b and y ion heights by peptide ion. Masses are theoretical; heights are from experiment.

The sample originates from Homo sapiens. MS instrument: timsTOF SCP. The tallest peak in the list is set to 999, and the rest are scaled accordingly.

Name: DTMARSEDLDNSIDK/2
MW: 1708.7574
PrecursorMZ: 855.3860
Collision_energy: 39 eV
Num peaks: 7
462.256 477 y4
575.261 999 b5
576.299 541 y5
691.326 825 y6
804.410 596 y7
906.362 513 b8
1019.446 302 b9

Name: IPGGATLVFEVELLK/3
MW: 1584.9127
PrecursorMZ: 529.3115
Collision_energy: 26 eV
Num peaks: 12
373.281 999 y3
396.224 529 b5
439.255 457 y7(2+)
497.272 529 b6
502.324 242 y4
601.392 281 y5
610.356 666 b7
709.424 744 b8
730.435 405 y6
856.493 215 b9
877.503 333 y7
976.571 294 y8

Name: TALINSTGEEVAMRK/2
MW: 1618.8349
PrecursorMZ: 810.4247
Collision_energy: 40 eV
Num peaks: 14
286.176 974 b3
399.260 559 b4
505.292 383 y4
513.303 151 b5
600.335 999 b6
604.360 679 y5
733.403 647 y6
758.404 654 b8
919.467 314 y8
1020.514 509 y9
1107.546 232 y10
1186.595 207 b12
1221.589 283 y11
1317.635 446 b13

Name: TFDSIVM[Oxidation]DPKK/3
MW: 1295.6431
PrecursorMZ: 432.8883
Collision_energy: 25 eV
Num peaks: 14
249.123 460 b2
364.150 639 b3
372.261 839 y3
423.741 475 y7(2+)
451.182 604 b4
467.257 480 y8(2+)
487.287 380 y4
524.771 500 y9(2+)
564.266 595 b5
598.305 535 y10(2+)
634.323 999 y5
733.391 864 y6
846.475 420 y7
933.507 295 y8

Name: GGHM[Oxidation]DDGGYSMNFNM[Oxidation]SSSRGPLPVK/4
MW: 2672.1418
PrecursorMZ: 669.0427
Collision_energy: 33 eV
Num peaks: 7
562.692 163 b11(2+)
629.198 705 b6
644.838 983 y12(2+)
743.241 581 b8
775.393 503 y14(2+)
840.913 999 y15(2+)
1027.589 534 y10

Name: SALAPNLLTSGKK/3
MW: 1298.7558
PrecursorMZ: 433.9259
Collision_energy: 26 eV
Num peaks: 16
260.658 573 y5(2+)
275.208 522 y2
332.229 330 y3
373.742 546 y7(2+)
419.261 296 y4
440.250 258 b5
479.290 999 y9(2+)
514.809 338 y10(2+)
520.309 519 y5
554.293 561 b6
633.393 38 y6
667.377 135 b7
746.477 242 y7
860.520 230 y8
957.573 254 y9
1028.610 81 y10

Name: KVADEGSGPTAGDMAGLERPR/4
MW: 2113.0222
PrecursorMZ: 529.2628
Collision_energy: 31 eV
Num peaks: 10
364.214 581 y6(2+)
399.733 786 y7(2+)
465.253 696 y8(2+)
557.315 491 y4
586.796 950 y11(2+)
600.299 704 b6
637.320 901 y12(2+)
687.331 999 b7
727.421 745 y6
798.458 508 y7

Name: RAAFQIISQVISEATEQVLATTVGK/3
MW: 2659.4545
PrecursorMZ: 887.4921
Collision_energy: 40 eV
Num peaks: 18
400.742 862 b7(2+)
404.250 341 y4
505.298 372 y5
557.822 856 b10(2+)
574.310 422 b5
576.335 552 y6
614.364 496 b11(2+)
673.862 130 y13(2+)
687.394 205 b6
689.419 428 y7
773.920 664 y15(2+)
788.488 999 y8
800.478 583 b7
808.444 813 b15(2+)
916.546 273 y9
1044.083 335 y20(2+)
1045.589 323 y10
1146.636 304 y11